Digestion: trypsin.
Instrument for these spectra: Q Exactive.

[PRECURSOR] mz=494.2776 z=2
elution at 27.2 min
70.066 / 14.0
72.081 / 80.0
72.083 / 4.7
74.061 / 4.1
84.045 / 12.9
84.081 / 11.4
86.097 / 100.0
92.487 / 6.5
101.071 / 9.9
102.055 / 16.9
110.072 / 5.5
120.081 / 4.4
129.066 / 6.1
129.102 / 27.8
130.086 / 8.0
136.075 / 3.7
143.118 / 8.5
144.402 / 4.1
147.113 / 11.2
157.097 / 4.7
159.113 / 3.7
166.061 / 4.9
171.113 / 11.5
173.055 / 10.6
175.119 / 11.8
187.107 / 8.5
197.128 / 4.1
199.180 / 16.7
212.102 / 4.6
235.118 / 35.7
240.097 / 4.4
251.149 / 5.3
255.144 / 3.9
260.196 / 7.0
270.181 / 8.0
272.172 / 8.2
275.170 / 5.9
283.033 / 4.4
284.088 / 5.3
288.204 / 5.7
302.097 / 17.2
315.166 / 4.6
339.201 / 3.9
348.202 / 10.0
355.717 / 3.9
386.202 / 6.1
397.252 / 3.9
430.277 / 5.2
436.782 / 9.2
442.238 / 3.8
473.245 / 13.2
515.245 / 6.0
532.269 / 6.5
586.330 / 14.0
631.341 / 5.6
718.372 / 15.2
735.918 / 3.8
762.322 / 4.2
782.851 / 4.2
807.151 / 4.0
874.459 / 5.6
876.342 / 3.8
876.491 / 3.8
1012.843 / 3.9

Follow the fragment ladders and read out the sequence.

The precursor ion at m/z 494.2776 carries charge 2+, so its neutral mass is 986.541 Da.

From a start of water plus a proton (19.018), the y ions read from the C-terminal end:
y1 147.113: +128.095 = K
y2 275.170: +128.057 = Q
y4 532.269: +257.099 = a gap consistent with A + W, or C(+57.02) + P, or E + Q
y5 631.341: +99.072 = V
y6 718.372: +87.031 = S
y 874.459: +156.087 = a gap consistent with R, or G + V
The last y ion falls 113.09 short of MH+, which corresponds to L/I

b series, read from the N-terminus, beginning at a proton (1.007):
b2 171.113: +170.106 = a gap consistent with A + V, or G + L/I
b3 270.181: +99.068 = V

Between the cleavages of b 171.113 and y 874.459, by the precursor mass: 57.02 = G

These steps get as far as LGVSV[257.099]QK, leaving the gaps open. Leu and Ile weigh the same, so both are written L.

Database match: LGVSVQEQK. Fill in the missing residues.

257.099 = QE (calculated 257.101)
Total: 986.540 Da calculated, 986.541 Da from the precursor.

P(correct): 0.99
Annotation: Imm-V = 72.081, Imm-E-H2O = 84.045, Imm-K-NH3 = 84.081, Imm-L/I = 86.097, Imm-Q = 101.071, Imm-E = 102.055, y1-H2O = 129.102, y1-NH3 = 130.086, a2 = 143.118, y1 = 147.113, internal GV = 157.097, internal VS-CO = 159.113, b2 = 171.113, internal VS = 187.107, b3 = 270.181, y2 = 275.170, internal SVQ = 315.166, b4-H2O = 339.201, y3-H2O = 386.202, y4-NH3 = 515.245, y4 = 532.269, y5 = 631.341, y6 = 718.372, y8 = 874.459